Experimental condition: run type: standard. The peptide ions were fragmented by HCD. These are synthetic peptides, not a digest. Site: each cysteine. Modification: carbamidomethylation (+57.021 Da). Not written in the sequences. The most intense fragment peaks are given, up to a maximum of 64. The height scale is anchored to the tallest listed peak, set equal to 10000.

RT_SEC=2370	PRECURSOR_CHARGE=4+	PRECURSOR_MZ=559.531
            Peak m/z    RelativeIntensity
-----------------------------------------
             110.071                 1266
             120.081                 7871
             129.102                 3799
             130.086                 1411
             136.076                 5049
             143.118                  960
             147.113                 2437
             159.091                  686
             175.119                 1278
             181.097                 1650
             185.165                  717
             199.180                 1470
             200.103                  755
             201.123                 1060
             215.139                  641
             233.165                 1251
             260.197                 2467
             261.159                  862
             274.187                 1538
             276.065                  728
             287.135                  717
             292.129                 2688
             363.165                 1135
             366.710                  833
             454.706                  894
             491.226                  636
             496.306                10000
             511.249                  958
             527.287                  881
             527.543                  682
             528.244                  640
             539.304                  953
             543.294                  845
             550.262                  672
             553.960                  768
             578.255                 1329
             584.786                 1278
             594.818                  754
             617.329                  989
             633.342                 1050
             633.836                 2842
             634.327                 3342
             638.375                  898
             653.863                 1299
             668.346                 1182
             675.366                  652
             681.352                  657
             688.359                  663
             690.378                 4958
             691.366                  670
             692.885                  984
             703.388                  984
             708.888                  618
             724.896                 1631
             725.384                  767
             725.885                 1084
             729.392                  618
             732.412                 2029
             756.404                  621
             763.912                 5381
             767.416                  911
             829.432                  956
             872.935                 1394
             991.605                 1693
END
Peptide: YQAQSMFLCDPREHLVIK (0.99)
Modified residues: only the fixed ones
Chemical formula: C99H155N27O28S2
Calculated monoisotopic mass: 2234.0976 Da
Share of listed intensity explained: 61%
Cleavages seen: 10 of 17
Neutral mass: 2234.095 Da
Residues whose order the peaks leave open: Y1-Q2, C9-D10, P11-V16
Identified fragments: imm(H) at 110.07, imm(F) at 120.08, y1-H2O at 129.10, y1-NH3 at 130.09, imm(Y) at 136.08, y1 at 147.11, int QA at 200.10, int FL-CO at 233.17, y2 at 260.20, int FL at 261.16, int CD at 276.07, int AQS at 287.14, b2 at 292.13, b3 at 363.17, b4 at 491.23, y8^2+ at 496.31, a5 at 550.26, b5 at 578.26, y10^2+ at 633.84, y11^2+ at 690.38, int PREHLV at 732.41, y12^2+ at 763.91, y13^2+ at 829.43, y8 at 991.61